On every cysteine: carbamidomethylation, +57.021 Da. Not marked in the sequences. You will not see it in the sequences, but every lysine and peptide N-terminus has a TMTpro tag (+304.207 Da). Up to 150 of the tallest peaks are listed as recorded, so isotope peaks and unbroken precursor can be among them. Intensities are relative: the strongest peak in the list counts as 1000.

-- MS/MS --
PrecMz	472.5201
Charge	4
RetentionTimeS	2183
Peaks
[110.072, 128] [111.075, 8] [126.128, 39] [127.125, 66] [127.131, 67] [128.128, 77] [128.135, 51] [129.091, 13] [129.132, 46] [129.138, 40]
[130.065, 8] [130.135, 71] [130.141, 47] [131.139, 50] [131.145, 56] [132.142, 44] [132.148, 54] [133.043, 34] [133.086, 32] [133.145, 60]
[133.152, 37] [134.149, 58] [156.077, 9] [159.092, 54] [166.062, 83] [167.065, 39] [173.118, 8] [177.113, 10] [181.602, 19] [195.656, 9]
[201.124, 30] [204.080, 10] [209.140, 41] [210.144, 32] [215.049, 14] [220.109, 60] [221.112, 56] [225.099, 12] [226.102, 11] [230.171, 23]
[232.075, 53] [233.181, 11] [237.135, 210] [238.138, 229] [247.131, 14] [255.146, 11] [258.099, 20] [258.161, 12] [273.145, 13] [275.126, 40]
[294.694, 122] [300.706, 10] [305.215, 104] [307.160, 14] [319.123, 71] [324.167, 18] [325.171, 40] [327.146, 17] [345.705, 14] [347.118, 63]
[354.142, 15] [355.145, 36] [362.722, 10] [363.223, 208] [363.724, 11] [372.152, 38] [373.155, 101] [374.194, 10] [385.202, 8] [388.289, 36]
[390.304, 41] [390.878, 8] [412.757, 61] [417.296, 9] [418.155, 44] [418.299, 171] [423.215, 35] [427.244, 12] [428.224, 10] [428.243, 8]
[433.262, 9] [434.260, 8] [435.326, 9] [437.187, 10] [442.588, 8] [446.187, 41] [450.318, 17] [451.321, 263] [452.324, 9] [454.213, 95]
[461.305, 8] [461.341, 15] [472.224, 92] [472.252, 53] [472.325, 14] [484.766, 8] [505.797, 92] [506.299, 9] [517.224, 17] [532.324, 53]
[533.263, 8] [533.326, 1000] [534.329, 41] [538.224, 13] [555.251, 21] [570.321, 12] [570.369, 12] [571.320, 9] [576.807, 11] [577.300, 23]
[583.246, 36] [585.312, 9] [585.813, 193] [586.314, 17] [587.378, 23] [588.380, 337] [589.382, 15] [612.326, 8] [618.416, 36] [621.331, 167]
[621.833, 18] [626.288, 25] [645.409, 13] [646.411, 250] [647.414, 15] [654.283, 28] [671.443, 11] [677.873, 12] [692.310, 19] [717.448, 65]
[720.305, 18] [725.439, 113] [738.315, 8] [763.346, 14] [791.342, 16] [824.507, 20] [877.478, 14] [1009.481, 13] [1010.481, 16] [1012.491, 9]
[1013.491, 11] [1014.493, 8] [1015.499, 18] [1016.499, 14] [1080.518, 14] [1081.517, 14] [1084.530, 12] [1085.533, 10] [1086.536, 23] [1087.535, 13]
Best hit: LDIACWVHHK
Confidence: almost certain, 99%
PTMs: only the fixed ones | Chemical formula: C74[13C]14H137N19[15N]4O20S | Calculated mass: 1886.0482 Da | Mass error: +1.6 ppm | Matched intensity: 72% | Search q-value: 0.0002 | Protein: Cathepsin D (Ctsd, P18242) | Location: 113-122 | Neutral mass: 1886.051 Da | Termini: one end was not made by the enzyme | Residues whose order the peaks leave open: none
Assigned peaks: 110.072 (immonium H), 111.075 (immonium H isotope), 126.128 (reporter), 127.125 (reporter), 127.131 (reporter), 128.128 (reporter), 128.135 (reporter), 129.132 (reporter), 129.138 (reporter), 130.135 (reporter), 130.141 (reporter), 131.139 (reporter), 131.145 (reporter), 132.142 (reporter), 132.148 (reporter), 133.043 (immonium C(cam)), 133.145 (reporter), 133.152 (reporter), 134.149 (reporter), 159.092 (immonium W), 204.080 (internal AC-CO), 209.140 (internal VH-CO), 232.075 (internal AC), 237.135 (internal VH), 247.131 (internal HH-CO), 275.126 (internal HH), 294.694 (y2++), 305.215 (intact tag), 319.123 (internal CW-CO), 347.118 (internal CW), 363.223 (y3++), 363.724 (y3++ isotope), 374.194 (internal VHH), 390.304 (a1), 390.878 (y6+++), 412.757 (y4++), 418.155 (internal ACW), 418.299 (b1), 423.215 (internal WVH), 446.187 (internal CWV), 451.321 (y1), 452.324 (y1 isotope), 505.797 (y5++), 506.299 (y5++ isotope), 517.224 (internal ACWV), 533.326 (b2), 534.329 (b2 isotope), 570.369 (y2-H2O), 577.300 (y6-NH3++), 583.246 (internal CWVH), 585.813 (y6++), 586.314 (y6++ isotope), 588.380 (y2), 589.382 (y2 isotope), 618.416 (a3), 621.331 (y7++), 621.833 (y7++ isotope), 646.411 (b3), 647.414 (b3 isotope), 677.873 (y8++), 717.448 (b4), 725.439 (y3), 824.507 (y4), 877.478 (b5)

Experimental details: Derived from Mus musculus. Sample conditions: multiplex: pooled TMTpro-16plex channels of mixed experimental conditions. The protein sample was treated with trypsin for digestion. Fragmentation by HCD; spectra measured on Orbitrap Eclipse.